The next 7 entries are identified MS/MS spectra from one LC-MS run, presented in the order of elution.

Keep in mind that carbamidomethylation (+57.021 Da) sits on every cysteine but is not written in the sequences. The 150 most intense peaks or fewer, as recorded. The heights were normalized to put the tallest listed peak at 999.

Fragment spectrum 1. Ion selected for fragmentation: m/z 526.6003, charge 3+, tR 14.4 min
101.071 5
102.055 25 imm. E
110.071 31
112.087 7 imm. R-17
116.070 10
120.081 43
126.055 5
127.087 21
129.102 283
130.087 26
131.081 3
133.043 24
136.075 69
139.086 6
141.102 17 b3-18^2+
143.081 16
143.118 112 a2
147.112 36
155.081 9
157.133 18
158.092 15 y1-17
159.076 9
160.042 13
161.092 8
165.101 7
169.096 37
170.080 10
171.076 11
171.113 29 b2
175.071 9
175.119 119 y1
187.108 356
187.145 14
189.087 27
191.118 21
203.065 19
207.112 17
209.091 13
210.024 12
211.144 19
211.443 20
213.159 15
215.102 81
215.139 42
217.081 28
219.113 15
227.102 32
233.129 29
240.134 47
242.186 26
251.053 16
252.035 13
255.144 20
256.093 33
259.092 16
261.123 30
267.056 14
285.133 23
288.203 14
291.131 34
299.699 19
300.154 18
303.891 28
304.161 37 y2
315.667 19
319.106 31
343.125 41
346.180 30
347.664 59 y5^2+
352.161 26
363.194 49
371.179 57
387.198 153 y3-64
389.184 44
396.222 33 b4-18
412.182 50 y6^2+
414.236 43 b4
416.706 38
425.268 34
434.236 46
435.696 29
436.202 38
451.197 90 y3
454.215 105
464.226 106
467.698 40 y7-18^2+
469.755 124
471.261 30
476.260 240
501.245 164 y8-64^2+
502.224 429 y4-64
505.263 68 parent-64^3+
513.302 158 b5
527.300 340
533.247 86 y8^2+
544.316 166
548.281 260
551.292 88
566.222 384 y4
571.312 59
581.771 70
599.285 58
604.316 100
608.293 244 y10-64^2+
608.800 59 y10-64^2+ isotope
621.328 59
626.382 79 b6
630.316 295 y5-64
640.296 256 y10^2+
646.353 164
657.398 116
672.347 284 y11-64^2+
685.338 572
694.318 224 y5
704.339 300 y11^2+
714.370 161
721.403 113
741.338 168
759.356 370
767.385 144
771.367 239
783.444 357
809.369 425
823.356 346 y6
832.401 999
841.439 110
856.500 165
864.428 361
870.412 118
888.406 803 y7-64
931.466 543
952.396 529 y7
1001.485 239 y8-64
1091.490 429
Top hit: GLKDVLEEKDM[+15.9949]ER [0.99]
Chemical formula: C65H112N18O25S
Backbone bonds with an ion: 11 of 12

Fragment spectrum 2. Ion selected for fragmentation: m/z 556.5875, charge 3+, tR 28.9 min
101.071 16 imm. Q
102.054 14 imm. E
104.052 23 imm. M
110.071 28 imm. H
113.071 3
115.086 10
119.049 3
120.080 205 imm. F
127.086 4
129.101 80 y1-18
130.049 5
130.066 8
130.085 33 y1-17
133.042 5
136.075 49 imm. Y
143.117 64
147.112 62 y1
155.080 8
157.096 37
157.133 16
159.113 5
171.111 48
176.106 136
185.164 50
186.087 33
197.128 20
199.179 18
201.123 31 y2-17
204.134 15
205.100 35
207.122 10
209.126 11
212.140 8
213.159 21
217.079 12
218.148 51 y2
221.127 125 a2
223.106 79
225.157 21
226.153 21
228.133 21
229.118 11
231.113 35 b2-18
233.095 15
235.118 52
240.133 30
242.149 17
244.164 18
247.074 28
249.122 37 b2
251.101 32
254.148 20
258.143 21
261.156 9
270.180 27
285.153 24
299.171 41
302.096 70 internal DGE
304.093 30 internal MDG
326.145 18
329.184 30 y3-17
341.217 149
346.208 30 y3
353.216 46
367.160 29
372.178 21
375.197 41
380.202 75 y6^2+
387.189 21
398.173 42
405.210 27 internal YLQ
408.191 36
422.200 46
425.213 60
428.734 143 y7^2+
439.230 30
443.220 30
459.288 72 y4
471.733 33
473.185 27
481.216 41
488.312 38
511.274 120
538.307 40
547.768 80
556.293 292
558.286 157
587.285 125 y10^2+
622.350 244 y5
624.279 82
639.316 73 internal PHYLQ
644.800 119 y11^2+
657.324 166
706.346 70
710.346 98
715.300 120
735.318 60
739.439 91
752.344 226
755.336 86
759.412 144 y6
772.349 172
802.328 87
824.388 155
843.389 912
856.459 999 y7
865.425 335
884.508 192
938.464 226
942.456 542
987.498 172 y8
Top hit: FTMDGEMPHYLQAK [0.99]
Chemical formula: C74H110N18O22S2
Backbone bonds with an ion: 11 of 13

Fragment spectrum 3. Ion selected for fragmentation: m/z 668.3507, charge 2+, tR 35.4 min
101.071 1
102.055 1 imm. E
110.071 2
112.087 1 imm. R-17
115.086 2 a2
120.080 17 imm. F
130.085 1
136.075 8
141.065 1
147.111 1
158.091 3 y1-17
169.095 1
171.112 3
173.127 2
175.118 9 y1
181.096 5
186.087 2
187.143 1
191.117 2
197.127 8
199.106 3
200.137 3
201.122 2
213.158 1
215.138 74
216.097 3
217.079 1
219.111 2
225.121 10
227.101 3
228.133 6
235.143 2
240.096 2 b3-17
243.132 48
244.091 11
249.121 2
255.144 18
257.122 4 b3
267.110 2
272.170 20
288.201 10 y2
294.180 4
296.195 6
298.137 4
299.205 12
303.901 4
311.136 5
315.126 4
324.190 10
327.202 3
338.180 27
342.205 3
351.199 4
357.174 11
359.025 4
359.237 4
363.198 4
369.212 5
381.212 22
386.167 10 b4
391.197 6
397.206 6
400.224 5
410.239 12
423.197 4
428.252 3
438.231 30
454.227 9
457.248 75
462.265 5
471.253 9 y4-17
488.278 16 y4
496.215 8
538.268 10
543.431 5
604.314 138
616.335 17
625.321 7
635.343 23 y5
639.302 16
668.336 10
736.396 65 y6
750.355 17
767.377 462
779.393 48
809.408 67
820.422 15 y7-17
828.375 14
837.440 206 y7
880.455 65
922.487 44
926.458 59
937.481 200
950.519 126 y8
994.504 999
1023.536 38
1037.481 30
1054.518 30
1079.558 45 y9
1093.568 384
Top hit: AANELTTFAELR [0.90]
Chemical formula: C58H94N16O20
Backbone bonds with an ion: 8 of 11

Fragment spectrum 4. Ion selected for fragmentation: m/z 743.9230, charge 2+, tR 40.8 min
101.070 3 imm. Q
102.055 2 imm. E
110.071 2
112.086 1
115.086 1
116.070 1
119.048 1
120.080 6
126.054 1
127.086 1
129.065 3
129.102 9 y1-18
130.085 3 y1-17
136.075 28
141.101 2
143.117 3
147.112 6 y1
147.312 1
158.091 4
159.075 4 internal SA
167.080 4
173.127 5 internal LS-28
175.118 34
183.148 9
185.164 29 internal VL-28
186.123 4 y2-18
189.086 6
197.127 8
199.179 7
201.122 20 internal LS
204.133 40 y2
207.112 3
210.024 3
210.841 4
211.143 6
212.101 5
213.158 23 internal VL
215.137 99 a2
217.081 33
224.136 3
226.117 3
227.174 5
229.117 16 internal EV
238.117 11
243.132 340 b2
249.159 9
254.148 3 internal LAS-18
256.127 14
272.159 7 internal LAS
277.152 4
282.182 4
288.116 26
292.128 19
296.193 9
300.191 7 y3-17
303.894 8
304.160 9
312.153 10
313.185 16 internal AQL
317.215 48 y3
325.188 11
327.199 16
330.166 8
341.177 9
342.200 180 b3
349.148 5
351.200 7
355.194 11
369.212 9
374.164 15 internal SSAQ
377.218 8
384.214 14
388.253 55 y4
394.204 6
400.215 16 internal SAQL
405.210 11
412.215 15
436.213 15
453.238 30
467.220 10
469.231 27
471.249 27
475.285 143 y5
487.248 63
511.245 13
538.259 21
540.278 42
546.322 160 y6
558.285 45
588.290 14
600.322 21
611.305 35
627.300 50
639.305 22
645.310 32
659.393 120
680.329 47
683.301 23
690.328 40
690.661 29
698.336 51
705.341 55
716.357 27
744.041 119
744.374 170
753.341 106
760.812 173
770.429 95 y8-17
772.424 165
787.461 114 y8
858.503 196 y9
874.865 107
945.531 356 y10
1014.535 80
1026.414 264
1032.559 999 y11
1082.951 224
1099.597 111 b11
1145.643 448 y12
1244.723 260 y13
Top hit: LEVLSSAQLASALGK [0.99]
Chemical formula: C65H115N17O22
Backbone bonds with an ion: 12 of 14

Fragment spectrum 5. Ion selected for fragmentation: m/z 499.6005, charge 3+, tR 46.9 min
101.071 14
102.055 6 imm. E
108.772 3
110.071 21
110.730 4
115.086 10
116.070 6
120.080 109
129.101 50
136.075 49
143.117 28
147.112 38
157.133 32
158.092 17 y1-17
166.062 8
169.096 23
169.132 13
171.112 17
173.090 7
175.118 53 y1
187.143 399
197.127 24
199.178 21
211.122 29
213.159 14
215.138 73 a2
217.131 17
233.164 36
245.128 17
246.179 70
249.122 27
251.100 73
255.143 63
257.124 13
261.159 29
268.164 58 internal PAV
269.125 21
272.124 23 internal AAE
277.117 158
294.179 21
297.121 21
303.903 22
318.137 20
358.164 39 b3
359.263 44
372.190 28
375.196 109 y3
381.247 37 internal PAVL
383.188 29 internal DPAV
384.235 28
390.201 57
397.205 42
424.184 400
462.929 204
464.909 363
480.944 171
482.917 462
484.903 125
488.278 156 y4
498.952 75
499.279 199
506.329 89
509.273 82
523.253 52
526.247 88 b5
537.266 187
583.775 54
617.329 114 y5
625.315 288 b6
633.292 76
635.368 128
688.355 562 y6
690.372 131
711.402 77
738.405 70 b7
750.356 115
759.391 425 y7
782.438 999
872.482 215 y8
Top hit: LEDPAVLAAELAER [0.99]
Chemical formula: C65H109N17O23
Backbone bonds with an ion: 9 of 13
Probably mixed in: TLFEFIVK/2 at m/z 498.79, with 147.11 is y1, 246.18 is y2, 359.26 is y3, 506.33 is y4, 635.37 is y5, 782.44 is y6

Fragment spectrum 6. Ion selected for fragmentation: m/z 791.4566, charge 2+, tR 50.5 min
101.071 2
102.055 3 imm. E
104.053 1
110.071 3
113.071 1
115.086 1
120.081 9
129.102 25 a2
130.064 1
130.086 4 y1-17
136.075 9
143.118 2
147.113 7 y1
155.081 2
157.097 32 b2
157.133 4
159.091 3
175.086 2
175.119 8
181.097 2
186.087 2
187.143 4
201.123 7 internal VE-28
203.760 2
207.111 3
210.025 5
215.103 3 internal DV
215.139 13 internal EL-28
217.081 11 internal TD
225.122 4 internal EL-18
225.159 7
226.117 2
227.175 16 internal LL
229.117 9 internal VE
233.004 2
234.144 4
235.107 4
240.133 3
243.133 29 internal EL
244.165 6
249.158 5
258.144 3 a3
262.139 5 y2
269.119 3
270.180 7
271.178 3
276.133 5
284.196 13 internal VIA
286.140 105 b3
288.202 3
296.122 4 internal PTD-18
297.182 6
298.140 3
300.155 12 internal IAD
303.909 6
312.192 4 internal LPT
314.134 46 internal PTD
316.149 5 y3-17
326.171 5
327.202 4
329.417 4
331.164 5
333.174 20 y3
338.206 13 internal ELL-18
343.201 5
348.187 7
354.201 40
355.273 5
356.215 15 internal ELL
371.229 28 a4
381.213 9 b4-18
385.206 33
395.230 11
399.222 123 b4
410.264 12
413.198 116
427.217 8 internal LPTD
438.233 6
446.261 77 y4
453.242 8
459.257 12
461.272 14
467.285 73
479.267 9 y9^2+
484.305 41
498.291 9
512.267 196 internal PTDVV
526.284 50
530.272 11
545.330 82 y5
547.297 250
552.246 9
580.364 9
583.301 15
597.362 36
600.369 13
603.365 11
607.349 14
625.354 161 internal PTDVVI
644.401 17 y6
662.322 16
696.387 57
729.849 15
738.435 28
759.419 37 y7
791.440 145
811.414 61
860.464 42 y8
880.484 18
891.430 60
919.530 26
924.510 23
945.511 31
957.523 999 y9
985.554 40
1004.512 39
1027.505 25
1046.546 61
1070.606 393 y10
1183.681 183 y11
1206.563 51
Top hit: GVELLLPTDVVIADK [0.99]
Chemical formula: C72H124N16O23
Backbone bonds with an ion: 13 of 14

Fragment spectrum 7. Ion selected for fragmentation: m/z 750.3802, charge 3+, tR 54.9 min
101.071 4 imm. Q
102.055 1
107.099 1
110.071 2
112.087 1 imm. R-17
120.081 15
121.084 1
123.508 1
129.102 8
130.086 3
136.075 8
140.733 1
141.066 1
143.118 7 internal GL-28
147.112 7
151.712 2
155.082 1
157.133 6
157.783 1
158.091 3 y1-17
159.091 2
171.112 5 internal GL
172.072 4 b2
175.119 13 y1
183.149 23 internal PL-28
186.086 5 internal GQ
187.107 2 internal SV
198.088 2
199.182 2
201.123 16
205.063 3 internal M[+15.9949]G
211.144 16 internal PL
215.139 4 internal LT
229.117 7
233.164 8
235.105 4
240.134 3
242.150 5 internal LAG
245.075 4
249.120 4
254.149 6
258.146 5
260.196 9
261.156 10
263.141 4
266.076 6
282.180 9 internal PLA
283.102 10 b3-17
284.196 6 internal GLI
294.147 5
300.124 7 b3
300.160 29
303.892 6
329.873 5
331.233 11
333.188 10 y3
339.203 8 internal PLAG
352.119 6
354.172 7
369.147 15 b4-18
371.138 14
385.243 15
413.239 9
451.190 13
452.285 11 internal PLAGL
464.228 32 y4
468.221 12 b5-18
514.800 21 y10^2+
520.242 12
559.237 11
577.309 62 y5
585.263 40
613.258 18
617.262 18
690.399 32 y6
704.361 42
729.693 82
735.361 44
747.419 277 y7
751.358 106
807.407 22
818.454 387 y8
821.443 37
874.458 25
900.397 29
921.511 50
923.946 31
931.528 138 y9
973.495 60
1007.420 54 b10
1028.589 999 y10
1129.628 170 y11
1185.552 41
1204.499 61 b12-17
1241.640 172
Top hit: NGQSVDTTM[+15.9949]GLTPLAGLIMGTR [0.90]
Chemical formula: C93H161N27O33S2
Backbone bonds with an ion: 13 of 21

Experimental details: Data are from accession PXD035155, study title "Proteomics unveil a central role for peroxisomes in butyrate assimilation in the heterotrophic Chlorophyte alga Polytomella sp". The biological material was derived from Polytomella sp. SAG 198.80. Sample conditions: strain: SAG 198.80; material: cells; medium: HAP medium with acetate (1 gC/L); time: exponential growth phase. Protein cleavage by trypsin. The experiment used Q Exactive HF as its mass spectrometer.